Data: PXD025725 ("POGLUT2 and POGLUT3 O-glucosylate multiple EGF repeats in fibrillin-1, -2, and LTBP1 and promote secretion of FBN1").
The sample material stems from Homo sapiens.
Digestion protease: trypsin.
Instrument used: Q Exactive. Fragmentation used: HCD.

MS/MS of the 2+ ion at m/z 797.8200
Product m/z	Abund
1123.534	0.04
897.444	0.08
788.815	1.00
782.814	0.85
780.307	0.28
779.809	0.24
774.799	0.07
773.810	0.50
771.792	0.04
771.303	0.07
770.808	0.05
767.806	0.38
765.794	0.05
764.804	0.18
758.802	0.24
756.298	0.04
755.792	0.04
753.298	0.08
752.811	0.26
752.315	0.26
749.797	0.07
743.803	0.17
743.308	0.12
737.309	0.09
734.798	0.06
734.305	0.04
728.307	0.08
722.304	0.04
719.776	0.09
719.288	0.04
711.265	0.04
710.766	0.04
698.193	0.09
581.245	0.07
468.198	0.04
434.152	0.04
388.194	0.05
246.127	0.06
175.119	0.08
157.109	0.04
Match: no peptide assigned